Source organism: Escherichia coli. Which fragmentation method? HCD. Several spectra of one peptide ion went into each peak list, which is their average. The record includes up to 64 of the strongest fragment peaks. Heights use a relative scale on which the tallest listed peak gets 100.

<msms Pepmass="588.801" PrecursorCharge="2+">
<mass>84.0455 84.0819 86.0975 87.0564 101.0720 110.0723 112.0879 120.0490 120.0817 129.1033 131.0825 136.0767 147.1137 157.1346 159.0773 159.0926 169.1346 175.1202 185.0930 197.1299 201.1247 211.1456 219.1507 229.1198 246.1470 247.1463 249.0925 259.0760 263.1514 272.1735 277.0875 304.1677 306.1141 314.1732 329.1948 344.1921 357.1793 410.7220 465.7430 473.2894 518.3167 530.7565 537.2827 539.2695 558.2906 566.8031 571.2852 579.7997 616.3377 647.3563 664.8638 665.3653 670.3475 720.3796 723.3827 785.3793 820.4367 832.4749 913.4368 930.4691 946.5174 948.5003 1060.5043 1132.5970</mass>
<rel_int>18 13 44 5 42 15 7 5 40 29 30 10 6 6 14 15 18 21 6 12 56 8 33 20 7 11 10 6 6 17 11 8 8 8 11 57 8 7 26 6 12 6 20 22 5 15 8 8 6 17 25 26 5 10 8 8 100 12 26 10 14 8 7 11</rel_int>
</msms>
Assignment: VFGADAMRGPR
P(correct): 99%
Molecular formula: C50H81N17O14S | Calculated monoisotopic mass: 1175.5870 Da | Share of listed intensity explained: 28% | Cleavages seen: 8 of 10 | Protein: 3-oxoacyl-[acyl-carrier-protein] synthase 1 (fabB, P0A953) | Protein positions: 114-124 | Residues whose order the peaks leave open: A4-D5, M7-R8
Fragment annotation: 175.1202 (y1), 272.1735 (y2), 329.1948 (y3), 616.3377 (y5), 344.1921 (y6²⁺), 930.4691 (y9), 539.2695 (y10²⁺), 247.1463 (b2), 304.1677 (b3), 670.3475 (y6-NH3), 785.3793 (y7-NH3), 913.4368 (y9-NH3), 1060.5043 (y10-NH3), 530.7565 (y10-NH3²⁺), 219.1507 (a2), 579.7997 (p-H2O²⁺), 112.0879 (immonium R-NH3), 120.0817 (immonium F)